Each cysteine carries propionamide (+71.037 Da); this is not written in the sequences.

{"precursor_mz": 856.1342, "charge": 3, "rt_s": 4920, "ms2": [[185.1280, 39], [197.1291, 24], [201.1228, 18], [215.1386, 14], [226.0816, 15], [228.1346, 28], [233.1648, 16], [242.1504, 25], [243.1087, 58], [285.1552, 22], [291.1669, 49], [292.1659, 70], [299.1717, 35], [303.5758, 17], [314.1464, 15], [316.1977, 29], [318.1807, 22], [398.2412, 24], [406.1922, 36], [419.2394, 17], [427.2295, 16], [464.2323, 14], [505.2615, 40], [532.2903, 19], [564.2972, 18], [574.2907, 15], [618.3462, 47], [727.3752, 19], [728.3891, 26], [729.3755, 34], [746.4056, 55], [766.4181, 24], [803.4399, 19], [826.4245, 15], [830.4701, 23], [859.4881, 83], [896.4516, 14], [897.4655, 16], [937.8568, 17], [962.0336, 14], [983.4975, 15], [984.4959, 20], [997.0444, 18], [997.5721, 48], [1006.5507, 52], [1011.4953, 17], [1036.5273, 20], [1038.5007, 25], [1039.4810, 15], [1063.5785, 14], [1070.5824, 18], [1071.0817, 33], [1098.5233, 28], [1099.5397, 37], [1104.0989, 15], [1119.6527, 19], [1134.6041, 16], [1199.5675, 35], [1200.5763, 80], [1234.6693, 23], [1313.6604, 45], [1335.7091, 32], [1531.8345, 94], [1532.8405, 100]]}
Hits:
1. LANQFAVYKPVTDLFLQLVDSGK (secure, 99%)
Modifications: none | Formula: C120H188N28O34 | Calculated mass: 2565.3843 Da | Intensity explained: 61% | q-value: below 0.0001 | Organism: Bos taurus | Order not fixed by the main ion series: L1-A2, A6-Y8, P10-V11, S21-K23
Fragment ions:
m/z 291.17: y3
m/z 406.19: y4
m/z 505.26: y5
m/z 618.35: y6
m/z 746.41: y7
m/z 859.49: y8
m/z 1006.55: y9
m/z 1119.65: y10
m/z 1234.67: y11
m/z 1335.71: y12
m/z 1531.83: y14
m/z 766.42: y14^2
m/z 830.47: y15^2
m/z 997.04: y18^2
m/z 1070.58: y19^2
m/z 1134.60: y20^2
m/z 185.13: b2
m/z 299.17: b3
m/z 427.23: b4
m/z 574.29: b5
m/z 728.39: y7-H2O
m/z 729.38: y7-NH3
m/z 727.38: b7-NH3
m/z 197.13: internal-PV
m/z 201.12: internal-VT
m/z 242.15: internal-LQ
m/z 243.11: internal-NQ
m/z 292.17: internal-YK
m/z 314.15: internal-ANQ
m/z 318.18: internal-FAV
m/z 1071.08: y19^2 isotope
m/z 1532.84: y14 isotope

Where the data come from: The sample derives from Bos taurus. The sample: strain: German Holstein; material: kidney cortex and medulla; medium: total mixed ration, 15% crude protein. Proteins were cut into peptides with trypsin. The experiment used Q Exactive HF as its mass spectrometer.